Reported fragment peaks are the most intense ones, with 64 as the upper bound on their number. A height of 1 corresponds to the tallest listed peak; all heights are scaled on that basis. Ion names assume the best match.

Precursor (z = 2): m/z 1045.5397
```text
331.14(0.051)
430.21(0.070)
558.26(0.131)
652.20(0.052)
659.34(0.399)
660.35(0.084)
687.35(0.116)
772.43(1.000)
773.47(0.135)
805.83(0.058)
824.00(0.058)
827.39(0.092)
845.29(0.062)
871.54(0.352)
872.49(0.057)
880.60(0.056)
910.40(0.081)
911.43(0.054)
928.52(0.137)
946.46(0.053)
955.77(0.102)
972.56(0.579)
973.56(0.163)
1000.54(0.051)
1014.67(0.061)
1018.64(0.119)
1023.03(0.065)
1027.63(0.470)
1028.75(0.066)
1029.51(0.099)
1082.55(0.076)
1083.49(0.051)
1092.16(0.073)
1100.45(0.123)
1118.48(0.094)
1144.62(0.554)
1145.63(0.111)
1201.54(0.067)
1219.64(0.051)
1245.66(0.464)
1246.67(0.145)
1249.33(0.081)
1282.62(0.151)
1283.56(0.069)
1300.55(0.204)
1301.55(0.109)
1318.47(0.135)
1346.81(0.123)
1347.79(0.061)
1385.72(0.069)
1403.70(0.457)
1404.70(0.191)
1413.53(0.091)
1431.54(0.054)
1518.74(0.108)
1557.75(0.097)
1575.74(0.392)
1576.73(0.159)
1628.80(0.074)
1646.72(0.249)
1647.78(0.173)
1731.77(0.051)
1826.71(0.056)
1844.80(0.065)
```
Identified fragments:
430.21  y4
558.26  y5
659.34  y6
772.43  y7
871.54  y8
972.56  y9
1144.62  y11
1245.66  y12
1346.81  y13
1403.70  y14
1518.74  y15
1575.74  y16
1646.72  y17
824.00  y17 2+
880.60  y18 2+
331.14  b3
687.35  b7
845.29  b9
946.46  b10
1118.48  b12
1219.64  b13
1318.47  b14
1431.54  b15
1731.77  b18
1844.80  b19
1385.72  y14-H2O
1557.75  y16-H2O
1628.80  y17-H2O
827.39  b9-H2O
1029.51  b11-H2O
1100.45  b12-H2O
1201.54  b13-H2O
1300.55  b14-H2O
660.35  y6 isotope
773.47  y7 isotope
872.49  y8 isotope
973.56  y9 isotope
1145.63  y11 isotope
1246.67  y12 isotope
1347.79  y13 isotope
1404.70  y14 isotope
1576.73  y16 isotope
1647.78  y17 isotope
Candidates:
#1 TNDIAGDGTTTATVLTQAIAR - 0.99
Modifications: none | Chemical formula: C86H148N26O34 | Calculated monoisotopic mass: 2089.0651 Da | Explained intensity: 79% | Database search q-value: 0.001 | Measured neutral mass: 2089.065 Da

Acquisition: The digesting enzyme was trypsin. Run on LTQ Orbitrap Velos, fragmented with CID. Fragment tolerance: 0.5 m/z.